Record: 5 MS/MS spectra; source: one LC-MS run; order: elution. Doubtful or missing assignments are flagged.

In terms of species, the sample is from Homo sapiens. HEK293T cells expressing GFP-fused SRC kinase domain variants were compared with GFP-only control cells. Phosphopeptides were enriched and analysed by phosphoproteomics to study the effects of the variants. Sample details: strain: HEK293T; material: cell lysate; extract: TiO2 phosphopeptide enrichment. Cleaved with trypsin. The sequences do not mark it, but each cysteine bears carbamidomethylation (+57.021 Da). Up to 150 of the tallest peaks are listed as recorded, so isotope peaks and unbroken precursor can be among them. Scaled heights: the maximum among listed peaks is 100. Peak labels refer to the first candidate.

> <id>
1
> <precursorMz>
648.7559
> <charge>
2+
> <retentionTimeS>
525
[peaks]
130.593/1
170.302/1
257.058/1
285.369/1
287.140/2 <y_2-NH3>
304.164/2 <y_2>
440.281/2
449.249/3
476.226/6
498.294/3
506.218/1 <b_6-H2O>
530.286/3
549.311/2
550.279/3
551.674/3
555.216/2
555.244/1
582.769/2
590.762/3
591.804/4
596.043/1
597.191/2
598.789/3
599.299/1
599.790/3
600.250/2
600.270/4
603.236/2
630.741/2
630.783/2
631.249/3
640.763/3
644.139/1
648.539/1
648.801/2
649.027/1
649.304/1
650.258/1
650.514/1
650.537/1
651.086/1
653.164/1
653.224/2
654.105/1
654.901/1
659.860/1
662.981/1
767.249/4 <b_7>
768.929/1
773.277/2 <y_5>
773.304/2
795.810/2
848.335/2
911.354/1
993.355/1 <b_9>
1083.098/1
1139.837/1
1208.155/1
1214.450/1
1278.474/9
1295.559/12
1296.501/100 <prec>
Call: GGGSQHY[Phospho]PEER
Match probability: 0.90
Modifications: phosphorylation on Y7 | Source protein: SAFB-like transcription modulator (SLTM, Q9NWH9) | Position in protein: 941-951 | Neutral mass: 1295.497 Da

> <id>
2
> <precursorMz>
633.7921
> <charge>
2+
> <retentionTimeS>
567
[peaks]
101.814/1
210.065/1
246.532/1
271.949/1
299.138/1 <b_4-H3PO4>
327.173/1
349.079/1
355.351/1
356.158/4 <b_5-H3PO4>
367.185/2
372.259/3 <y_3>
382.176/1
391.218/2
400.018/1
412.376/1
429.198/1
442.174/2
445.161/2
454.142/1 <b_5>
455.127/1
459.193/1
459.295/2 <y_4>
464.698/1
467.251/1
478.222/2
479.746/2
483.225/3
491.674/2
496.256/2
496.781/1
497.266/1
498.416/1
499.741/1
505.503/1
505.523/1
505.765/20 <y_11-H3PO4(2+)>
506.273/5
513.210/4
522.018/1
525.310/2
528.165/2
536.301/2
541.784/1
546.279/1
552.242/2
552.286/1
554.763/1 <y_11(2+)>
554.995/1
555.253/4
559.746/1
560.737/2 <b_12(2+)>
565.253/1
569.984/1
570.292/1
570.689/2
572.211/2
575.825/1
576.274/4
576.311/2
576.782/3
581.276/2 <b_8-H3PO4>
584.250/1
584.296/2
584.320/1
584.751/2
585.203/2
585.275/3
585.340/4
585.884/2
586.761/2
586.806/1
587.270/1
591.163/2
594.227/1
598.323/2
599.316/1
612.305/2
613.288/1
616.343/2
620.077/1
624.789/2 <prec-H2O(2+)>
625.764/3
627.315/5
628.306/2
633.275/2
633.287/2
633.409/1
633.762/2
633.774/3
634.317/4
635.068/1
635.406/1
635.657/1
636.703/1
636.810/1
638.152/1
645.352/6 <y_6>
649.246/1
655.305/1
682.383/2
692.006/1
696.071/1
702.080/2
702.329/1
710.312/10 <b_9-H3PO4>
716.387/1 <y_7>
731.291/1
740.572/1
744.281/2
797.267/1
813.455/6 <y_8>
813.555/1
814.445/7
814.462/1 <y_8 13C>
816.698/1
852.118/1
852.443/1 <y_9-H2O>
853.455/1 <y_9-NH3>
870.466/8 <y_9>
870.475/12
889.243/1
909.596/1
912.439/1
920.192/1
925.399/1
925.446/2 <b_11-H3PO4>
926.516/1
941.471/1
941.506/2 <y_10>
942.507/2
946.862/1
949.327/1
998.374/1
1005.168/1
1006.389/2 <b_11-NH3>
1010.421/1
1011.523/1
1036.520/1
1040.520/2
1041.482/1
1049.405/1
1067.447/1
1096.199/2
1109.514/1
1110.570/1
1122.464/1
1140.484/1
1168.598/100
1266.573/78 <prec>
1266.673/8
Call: SAS[Phospho]AGPAGESKPK
Match probability: 0.95
Modifications: phosphorylation on S3 | Source protein: E3 ubiquitin-protein ligase RNF10 (RNF10, Q8N5U6) | Position in protein: 39-51 | Neutral mass: 1265.570 Da

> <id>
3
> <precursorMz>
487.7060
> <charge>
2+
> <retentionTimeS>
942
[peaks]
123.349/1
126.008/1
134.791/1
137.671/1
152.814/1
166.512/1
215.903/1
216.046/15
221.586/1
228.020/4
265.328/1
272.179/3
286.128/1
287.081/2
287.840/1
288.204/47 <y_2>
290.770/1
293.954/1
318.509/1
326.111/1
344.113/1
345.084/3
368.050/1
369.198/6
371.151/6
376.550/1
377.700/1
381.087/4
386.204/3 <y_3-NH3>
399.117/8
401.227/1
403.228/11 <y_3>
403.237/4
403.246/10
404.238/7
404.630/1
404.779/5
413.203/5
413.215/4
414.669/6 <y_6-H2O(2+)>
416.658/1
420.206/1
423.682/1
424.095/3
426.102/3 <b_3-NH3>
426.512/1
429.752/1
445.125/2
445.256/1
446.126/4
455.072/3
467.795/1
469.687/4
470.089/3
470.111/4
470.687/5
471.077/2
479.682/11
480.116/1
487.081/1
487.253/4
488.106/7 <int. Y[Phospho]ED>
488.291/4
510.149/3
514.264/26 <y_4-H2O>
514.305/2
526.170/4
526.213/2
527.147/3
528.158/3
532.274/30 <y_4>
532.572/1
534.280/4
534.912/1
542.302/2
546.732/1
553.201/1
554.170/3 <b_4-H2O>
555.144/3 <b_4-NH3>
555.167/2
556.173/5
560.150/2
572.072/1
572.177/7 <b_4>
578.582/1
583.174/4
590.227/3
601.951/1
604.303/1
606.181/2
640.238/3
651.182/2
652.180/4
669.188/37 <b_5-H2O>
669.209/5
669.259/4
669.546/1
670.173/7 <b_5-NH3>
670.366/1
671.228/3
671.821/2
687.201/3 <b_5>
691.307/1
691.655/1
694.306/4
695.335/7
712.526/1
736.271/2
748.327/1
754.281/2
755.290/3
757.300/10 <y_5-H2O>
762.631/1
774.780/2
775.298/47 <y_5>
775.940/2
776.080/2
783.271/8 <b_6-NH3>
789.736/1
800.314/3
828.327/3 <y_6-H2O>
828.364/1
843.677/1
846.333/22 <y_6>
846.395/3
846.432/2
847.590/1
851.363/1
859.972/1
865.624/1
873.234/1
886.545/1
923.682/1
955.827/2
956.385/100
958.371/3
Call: QAY[Phospho]EDLR
Match probability: 0.90
Other contenders: QAY[Phospho]EDIR (0.05)
These differ only by I and L, which have the same mass.
Modifications: phosphorylation on Y3 | Neutral mass: 973.397 Da

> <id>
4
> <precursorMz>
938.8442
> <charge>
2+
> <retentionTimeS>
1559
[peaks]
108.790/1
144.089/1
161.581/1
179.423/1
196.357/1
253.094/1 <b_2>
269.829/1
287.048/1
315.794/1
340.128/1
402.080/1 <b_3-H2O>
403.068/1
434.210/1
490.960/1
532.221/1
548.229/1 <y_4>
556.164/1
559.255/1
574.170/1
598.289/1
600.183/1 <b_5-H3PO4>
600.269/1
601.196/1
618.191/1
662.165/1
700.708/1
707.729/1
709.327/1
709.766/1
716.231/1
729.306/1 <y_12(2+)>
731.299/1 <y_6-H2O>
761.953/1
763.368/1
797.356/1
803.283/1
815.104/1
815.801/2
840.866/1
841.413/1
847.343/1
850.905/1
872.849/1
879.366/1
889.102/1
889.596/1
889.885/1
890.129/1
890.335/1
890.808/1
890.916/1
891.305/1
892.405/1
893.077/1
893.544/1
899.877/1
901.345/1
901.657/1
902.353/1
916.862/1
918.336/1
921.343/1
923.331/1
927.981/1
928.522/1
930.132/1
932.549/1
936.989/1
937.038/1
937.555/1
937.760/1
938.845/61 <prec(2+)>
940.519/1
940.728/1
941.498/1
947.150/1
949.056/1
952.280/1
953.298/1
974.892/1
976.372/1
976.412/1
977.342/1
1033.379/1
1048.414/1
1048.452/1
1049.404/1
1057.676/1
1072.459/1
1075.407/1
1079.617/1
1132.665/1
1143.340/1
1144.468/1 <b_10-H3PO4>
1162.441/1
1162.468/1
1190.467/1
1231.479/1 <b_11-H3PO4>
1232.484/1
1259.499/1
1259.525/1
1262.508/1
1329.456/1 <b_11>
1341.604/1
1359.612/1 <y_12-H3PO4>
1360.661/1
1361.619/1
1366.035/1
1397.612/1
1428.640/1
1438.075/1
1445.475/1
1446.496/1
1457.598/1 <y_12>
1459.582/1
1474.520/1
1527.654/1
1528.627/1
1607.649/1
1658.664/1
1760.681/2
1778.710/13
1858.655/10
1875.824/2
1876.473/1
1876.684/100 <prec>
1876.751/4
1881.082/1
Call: DHS[Phospho]PT[Phospho]PSVFNSDEER
Match probability: 0.25
Other contenders: DHS[Phospho]PTPSVFNS[Phospho]DEER (0.15); DHS[Phospho]PTPS[Phospho]VFNSDEER (0.10)
Too few site-determining ions to place the modification firmly.
Neutral mass: 1875.674 Da

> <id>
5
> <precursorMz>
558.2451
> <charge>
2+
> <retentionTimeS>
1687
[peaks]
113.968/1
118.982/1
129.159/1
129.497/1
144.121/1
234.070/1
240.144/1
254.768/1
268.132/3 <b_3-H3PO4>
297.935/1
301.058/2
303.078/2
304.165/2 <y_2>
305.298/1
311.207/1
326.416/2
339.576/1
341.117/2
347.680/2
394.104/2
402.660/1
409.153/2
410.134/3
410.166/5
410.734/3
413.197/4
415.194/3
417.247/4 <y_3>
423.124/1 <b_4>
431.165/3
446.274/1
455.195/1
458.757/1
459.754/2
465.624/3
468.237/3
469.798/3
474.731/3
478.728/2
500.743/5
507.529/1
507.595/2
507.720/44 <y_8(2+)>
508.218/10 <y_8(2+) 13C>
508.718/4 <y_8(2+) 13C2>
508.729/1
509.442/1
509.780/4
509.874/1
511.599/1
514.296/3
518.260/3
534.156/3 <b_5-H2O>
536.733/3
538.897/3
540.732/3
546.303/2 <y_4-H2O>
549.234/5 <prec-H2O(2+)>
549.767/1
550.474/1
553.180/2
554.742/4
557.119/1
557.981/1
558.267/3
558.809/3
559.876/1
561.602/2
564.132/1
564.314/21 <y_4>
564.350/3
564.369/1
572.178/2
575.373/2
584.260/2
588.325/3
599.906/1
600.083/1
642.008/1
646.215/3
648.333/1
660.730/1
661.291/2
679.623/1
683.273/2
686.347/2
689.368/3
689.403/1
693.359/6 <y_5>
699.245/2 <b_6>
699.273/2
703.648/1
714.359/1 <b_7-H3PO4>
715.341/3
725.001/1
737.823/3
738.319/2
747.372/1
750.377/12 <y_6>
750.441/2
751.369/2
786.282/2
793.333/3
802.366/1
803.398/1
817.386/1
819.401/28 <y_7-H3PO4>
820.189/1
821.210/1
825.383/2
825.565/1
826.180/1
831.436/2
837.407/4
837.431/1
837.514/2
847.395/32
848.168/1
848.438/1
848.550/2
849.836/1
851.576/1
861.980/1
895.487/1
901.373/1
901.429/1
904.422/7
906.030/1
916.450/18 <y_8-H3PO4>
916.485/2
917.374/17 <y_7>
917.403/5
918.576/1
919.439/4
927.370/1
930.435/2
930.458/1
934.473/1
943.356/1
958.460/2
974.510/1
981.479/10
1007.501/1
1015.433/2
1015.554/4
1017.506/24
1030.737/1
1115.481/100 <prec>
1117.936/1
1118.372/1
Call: TPS[Phospho]GEFLER
Match probability: 0.99
Modifications: phosphorylation on S3 | Source protein: FAS-associated factor 1 (FAF1, Q9UNN5) | Position in protein: 580-588 | Neutral mass: 1114.476 Da